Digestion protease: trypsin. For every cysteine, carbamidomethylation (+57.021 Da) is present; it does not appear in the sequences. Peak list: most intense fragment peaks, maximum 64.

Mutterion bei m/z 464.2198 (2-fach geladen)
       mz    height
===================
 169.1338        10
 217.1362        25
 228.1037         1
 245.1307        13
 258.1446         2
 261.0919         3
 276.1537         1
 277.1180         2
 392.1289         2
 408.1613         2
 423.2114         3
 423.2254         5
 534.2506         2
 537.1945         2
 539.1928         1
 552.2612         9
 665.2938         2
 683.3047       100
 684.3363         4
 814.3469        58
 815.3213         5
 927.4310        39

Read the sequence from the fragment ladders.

With m/z 464.2198 and charge 2+, the precursor has a neutral mass of 926.425 Da.

y ions, from the C-terminus, starting at water plus a proton (19.018):
y2 276.1537: +257.1359 = a mass that would fit A + W, or E + K, or R + T
y3 423.2254: +147.0717 = F
y4 552.2612: +129.0358 = E
y5 683.3047: +131.0435 = M
y6 814.3469: +131.0422 = M
Intact peptide (MH+) less the final y ion: 113.09 = L/I

Combined: LMMEF[257.1359]. These steps give only the mass of each gap. Any L could be I.

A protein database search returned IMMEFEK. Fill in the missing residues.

257.1359 Da is EK, whose residues add up to 257.138.
Total: 926.424 Da calculated, 926.425 Da from the precursor.

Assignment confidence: 0.99
Peak annotations: 683.30: y5, 814.35: y6, 927.43: precursor, 217.14: a2, 245.13: b2, 552.26: y4, 423.23: y3, 261.09: int ME, 534.25: y4-H2O, 277.12: int EF, 258.14: y2-H2O, 392.13: int MME, 665.29: y5-H2O, 276.15: y2